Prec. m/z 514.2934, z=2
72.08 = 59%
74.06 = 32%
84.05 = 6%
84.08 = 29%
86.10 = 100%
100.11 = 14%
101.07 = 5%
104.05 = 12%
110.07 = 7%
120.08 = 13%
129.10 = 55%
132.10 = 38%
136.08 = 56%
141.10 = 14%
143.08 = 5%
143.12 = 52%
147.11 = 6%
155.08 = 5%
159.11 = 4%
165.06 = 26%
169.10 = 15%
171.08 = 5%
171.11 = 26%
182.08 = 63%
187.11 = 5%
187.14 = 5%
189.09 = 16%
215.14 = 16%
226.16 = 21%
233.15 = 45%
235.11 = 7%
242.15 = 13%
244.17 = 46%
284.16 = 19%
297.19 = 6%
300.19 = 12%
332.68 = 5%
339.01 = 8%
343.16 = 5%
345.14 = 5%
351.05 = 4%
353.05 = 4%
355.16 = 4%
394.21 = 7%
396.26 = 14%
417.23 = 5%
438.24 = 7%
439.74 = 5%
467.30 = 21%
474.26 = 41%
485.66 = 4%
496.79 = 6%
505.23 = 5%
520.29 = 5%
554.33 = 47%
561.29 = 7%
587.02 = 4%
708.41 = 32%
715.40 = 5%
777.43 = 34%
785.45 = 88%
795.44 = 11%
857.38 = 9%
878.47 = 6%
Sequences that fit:
#1 APKVASPGSTI 0.99
Elemental formula: C45H78N12O15
Monoisotopic mass: 1026.5710 Da
Error: +1.3 ppm
Observed mass: 1026.572 Da
Order not shown by the fragments: A1-P2, P7-G8
Fragment assignments: 72.08 (imm(V)), 74.06 (imm(T)), 84.08 (imm(K-NH3)), 86.10 (imm(L/I)), 132.10 (y1), 141.10 (a2), 143.12 (int VA-CO), 155.08 (int PG), 169.10 (b2), 171.08 (int ST-H2O), 171.11 (int VA), 189.09 (int ST), 215.14 (y2-H2O), 226.16 (int PK), 233.15 (y2), 297.19 (b3), 343.16 (int PGST), 396.26 (b4), 439.74 (b10-H2O++), 467.30 (b5), 474.26 (y5), 554.33 (b6), 561.29 (y6), 708.41 (b8), 777.43 (b9-H2O), 795.44 (b9), 878.47 (b10-H2O)

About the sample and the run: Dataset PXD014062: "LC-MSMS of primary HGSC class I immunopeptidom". The sample is from Homo sapiens. Conditions of this sample: material: ovarian tumor tissue; clinical group: high-grade serous ovarian carcinoma; extract: MHC class I immunoprecipitated peptides (W6/32). Proteolytic digestion was not part of the sample preparation. MS/MS acquired on Q Exactive HF.